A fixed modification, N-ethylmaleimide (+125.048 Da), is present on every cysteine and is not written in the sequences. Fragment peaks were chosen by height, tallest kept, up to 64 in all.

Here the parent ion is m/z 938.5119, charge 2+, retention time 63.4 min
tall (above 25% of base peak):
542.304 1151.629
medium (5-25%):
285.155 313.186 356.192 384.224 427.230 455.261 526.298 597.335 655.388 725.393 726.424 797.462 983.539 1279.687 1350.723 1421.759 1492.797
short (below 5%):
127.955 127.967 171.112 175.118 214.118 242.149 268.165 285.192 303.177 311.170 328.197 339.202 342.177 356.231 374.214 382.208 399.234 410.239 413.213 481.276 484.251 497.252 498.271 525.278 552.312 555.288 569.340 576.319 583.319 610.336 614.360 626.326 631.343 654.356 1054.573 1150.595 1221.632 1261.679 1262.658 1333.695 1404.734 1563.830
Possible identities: {"AVAAAAAAQPAWAALPAAQR": "very strong, 99%"}
Formula: C84H134N26O23 | Calculated mass: 1875.0115 Da | Intensity explained: 84%
Annotation: b2 (171.112) | y1 (175.118) | internal AAA (214.118) | b3 (242.149) | internal AAAA (285.155) | a4 (285.192) | y2 (303.177) | b4 (313.186) | internal AAAQ (342.177) | a5 (356.231) | y3 (374.214) | b5 (384.224) | b6 (455.261) | internal PAWAA (497.252) | y5-17 (525.278) | b7 (526.298) | y5 (542.304) | a8 (569.340) | y11(2+) (576.319) | b8 (597.335) | internal PAWAAL (610.336) | y6 (655.388) | b9 (725.393) | y7 (726.424) | y8 (797.462) | y9 (983.539) | y10 (1054.573) | b13 (1150.595) | y11 (1151.629) | b14 (1221.632) | y12-17 (1262.658) | y12 (1279.687) | y13-17 (1333.695) | y13 (1350.723) | y14-17 (1404.734) | y14 (1421.759) | y15 (1492.797) | y16 (1563.830)

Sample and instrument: Species listed for the study: Yarrowia lipolytica and Rhodotorula toruloides. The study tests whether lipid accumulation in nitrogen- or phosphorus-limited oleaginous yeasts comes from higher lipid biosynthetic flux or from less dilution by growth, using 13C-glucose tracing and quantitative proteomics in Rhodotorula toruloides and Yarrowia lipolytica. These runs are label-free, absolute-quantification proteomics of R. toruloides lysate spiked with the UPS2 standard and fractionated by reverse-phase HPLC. Experimental condition: strain: IFO0880; material: cells; method: label-free data-dependent acquisition, Orbitrap Fusion Lumos. Peptides were produced with trypsin as the protease. Fragmentation by HCD.